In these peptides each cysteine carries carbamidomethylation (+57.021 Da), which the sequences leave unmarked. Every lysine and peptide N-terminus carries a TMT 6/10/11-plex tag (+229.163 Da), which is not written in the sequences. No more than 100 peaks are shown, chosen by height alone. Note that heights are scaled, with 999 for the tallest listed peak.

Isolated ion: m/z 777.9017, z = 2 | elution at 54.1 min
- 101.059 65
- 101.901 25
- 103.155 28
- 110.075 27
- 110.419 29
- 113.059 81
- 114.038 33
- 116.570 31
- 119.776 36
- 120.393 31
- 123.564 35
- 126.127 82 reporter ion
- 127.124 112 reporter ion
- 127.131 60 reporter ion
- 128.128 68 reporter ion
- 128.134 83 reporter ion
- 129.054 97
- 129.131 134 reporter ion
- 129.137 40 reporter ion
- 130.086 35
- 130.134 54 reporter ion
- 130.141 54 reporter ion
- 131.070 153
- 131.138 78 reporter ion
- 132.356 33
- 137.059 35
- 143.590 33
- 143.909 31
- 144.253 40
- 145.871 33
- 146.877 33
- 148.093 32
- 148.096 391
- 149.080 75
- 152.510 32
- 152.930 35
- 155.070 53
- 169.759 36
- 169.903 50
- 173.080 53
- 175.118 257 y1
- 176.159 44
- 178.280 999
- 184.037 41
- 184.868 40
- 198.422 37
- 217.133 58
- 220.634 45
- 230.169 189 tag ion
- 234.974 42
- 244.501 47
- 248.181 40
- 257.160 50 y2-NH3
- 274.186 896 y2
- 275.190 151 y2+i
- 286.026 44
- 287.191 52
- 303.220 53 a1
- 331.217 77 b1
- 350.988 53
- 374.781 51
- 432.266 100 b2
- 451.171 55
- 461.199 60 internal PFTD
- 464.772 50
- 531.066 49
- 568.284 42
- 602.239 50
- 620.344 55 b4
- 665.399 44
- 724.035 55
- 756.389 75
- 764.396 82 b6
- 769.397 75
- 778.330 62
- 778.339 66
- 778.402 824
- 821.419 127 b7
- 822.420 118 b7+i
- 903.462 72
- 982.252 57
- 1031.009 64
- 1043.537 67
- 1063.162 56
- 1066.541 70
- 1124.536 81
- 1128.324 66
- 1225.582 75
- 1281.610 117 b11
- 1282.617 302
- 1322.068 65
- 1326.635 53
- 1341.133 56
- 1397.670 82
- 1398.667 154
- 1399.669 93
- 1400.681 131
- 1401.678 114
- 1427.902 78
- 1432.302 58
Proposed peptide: TTSTGSGPFTDVR
ID confidence: 0.99
Mods: only the fixed ones
Calculated mass: 1553.7888 Da
Matched intensity: 32%

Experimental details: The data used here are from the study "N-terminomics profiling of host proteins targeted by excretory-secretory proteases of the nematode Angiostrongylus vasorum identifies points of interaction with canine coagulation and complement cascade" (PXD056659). The study's record names Canis lupus familiaris and Angiostrongylus vasorum. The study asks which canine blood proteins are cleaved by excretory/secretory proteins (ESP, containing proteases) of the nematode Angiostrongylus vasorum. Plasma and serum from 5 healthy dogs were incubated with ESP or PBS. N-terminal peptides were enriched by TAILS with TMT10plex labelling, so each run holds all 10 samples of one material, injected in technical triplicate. The sample: material: serum; health: healthy; tmt channels: Angiostrongylus vasorum ESP-treated and PBS control, 5 dogs each; extract: post-polymer N-terminal peptides (TAILS). The protease used was trypsin. The peptide ions were fragmented by HCD; the mass spectrometer was Orbitrap Fusion Lumos.